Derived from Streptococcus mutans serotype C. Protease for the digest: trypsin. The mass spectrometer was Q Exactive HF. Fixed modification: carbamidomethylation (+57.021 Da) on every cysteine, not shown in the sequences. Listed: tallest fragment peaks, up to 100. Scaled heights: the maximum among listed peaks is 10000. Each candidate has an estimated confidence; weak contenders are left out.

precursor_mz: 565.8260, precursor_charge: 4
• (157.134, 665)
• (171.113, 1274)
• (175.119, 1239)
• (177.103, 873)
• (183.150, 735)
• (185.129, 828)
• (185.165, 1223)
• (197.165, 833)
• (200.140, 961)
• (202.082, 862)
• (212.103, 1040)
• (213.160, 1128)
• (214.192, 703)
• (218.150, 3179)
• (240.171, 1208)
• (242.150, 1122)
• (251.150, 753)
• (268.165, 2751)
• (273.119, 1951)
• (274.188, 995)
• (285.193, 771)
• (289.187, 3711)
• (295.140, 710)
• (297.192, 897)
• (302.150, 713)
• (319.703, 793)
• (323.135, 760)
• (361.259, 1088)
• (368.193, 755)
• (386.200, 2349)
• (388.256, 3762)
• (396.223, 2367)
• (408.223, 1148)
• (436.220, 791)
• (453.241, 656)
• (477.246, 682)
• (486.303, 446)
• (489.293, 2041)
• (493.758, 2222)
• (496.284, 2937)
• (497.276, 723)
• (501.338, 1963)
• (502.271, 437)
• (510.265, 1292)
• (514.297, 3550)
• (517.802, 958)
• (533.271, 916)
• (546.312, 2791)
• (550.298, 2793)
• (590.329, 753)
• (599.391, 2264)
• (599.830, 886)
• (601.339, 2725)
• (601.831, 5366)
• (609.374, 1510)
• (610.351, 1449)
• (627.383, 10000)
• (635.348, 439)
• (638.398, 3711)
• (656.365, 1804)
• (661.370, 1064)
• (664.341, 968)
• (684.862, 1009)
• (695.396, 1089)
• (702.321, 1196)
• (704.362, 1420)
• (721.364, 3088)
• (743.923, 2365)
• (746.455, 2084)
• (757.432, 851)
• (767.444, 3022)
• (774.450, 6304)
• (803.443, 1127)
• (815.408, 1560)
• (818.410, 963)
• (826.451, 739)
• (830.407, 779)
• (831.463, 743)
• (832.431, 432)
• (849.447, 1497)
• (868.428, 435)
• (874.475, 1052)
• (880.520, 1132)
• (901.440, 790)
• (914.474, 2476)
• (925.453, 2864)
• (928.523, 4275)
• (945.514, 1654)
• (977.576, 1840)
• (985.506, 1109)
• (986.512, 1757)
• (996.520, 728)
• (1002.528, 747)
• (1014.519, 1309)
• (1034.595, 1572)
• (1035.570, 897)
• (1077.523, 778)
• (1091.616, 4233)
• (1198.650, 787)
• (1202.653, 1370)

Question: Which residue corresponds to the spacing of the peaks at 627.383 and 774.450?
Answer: The peaks are 147.067 apart, matching phenylalanine (F) with residue mass 147.068.

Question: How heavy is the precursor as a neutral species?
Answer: Result 2259.275 Da; calc: (m/z − 1.00728) × 4.

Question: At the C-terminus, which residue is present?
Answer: Lysine, K.

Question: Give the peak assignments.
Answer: y2 +AK = 218.150, y3 +A = 289.187, y4 +V = 388.256, y5 +I = 501.338, y6 +H = 638.398, y6++ = 319.703, y7 +E = 767.444, y8 +L = 880.520, y9 +P = 977.576, y9++ = 489.293, y10 +G = 1034.595, y10++ = 517.802, y11 +G = 1091.616, y11++ = 546.312, y14++ +GLQ = 695.396, y15++ +P = 743.923, y15+++ = 496.284, b5 = 514.297, b6 +I = 627.383, b7 +F = 774.450, b9 +PG = 928.523, y2-H2O = 200.140, y12-NH3 = 1202.653, y12-H2O++ = 601.339, y12-NH3++ = 601.831, b5-NH3 = 497.276, b6-H2O = 609.374, b16-NH3++ = 803.443, a2 = 214.192, a5 = 486.303, a6 = 599.391, a7 = 746.455, internal-AI-CO = 157.134, internal-GL = 171.113, internal-AI = 185.129, internal-IV-CO = 185.165, internal-NS = 202.082, internal-GGP = 212.103, internal-IV = 213.160, internal-LQ = 242.150, internal-HI = 251.150, internal-PGL = 268.165, internal-NSA = 273.119, internal-FPG = 302.150, internal-INSA = 386.200, internal-PGLQ = 396.223, internal-PLEH = 477.246, internal-PGLQGG = 510.265, internal-PLEHI = 590.329

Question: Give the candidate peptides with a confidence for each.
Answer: KINSAIFPGLQGGPLEHIVAAK (confidence 99%)

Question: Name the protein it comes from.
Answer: Serine hydroxymethyltransferase (glyA, Q8DU67), residues 250 to 271.

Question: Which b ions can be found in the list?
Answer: b5, b6, b7 and b9.

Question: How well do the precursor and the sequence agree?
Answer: Calculation gives m/z 565.8258, hence an error of +0.4 ppm.